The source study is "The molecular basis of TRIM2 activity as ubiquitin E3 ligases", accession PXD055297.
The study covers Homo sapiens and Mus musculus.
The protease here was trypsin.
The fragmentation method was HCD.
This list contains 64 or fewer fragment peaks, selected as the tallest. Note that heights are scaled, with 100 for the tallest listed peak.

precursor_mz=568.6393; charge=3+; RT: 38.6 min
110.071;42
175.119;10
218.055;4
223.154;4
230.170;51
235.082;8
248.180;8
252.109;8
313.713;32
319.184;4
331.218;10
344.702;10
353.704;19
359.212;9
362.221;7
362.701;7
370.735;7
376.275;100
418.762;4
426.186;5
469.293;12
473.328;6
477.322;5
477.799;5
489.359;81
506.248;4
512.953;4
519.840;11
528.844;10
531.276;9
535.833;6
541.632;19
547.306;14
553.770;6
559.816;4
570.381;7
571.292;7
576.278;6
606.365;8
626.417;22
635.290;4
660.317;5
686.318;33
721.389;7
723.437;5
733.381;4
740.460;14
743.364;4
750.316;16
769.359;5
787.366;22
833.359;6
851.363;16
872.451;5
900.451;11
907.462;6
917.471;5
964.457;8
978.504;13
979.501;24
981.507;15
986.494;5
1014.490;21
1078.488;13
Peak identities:
m/z 376.275: y1
m/z 489.359: y2
m/z 626.417: y3
m/z 313.713: y3^2
m/z 740.460: y4
m/z 370.735: y4^2
m/z 477.799: y6^2
m/z 359.212: b1
m/z 506.248: b2
m/z 635.290: b3
m/z 750.316: b4
m/z 851.363: b5
m/z 964.457: b6
m/z 1078.488: b7
m/z 723.437: y4-NH3
m/z 362.221: y4-NH3^2
m/z 418.762: y5-NH3^2
m/z 571.292: b3-CH4SO
m/z 686.318: b4-CH4SO
m/z 787.366: b5-CH4SO
m/z 833.359: b5-H2O
m/z 900.451: b6-CH4SO
m/z 1014.490: b7-CH4SO
m/z 331.218: a1
m/z 547.306: prec-CH4SO^3
m/z 252.109: internal NH
m/z 110.071: immonium H
m/z 230.170: cleaved tag
What it could be:
1. (tmt)-EM(ox)EDTLNHLK(tmt): 99%
Modifications: a TMT 6/10/11-plex tag on the N-terminus, oxidation on M2 and a TMT 6/10/11-plex tag on K10 | Chemical formula: C67[13C]8H124N16[15N]2O24S | Monoisotopic mass: 1702.8966 Da | Precursor mass error: -0.3 ppm | Bonds covered: 9 of 9 | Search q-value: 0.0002 | Observed mass: 1702.896 Da | Residues the ladder does not order: none